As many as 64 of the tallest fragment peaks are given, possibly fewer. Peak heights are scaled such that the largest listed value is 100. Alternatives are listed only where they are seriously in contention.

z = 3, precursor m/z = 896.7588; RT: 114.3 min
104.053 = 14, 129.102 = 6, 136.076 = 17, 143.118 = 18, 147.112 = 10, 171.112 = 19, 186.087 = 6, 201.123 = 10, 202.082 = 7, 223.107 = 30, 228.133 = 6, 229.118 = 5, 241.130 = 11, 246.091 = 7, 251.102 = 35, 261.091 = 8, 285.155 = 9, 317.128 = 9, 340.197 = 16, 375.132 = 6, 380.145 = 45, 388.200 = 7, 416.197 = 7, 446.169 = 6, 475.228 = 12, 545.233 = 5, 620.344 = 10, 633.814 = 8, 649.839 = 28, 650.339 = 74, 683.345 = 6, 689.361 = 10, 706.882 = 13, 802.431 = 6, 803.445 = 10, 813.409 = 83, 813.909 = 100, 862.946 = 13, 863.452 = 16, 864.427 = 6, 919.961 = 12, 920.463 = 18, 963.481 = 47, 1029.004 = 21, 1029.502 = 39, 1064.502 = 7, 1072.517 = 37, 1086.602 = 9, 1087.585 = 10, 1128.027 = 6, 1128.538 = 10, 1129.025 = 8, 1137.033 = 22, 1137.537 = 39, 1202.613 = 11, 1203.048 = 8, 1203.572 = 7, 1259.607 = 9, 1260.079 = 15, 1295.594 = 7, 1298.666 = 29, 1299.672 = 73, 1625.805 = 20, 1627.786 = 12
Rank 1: VAGGMESMSNVPYVMNRGSTPYGGVK, 0.99
Mods: none
Calculated monoisotopic mass: 2687.2506 Da
Protein's organism: Homo sapiens
Measured neutral mass: 2687.255 Da
Order not fixed by the main ion series: V1-A2, P12-Y13, M15-T20, P21-V25
Fragment matches:
ion	m/z
Imm-M	104.05
y1-H2O	129.10
Imm-Y	136.08
a2	143.12
y1	147.11
b2	171.11
int. AGG	186.09
b3	228.13
int. GGM	246.09
b4	285.16
int. AGGM	317.13
int. GGME	375.13
a5	388.20
b5	416.20
b6	545.23
y6	620.34
y12++	633.81
y13++	683.35
y15++	813.41
y15++ iso1	813.91
y16++	862.95
y16++ iso1	863.45
y17++	919.96
y17++ iso1	920.46
y18++	963.48
y19++	1029.00
y19++ iso1	1029.50
y20++	1072.52
y21-H2O++	1128.03
y21-NH3++	1128.54
y21++	1137.03
y21++ iso1	1137.54
y15	1625.81

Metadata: Material from Homo sapiens was analysed. Sample details: method: Q Exactive, LC-MS/MS. Precursor fragmentation: HCD.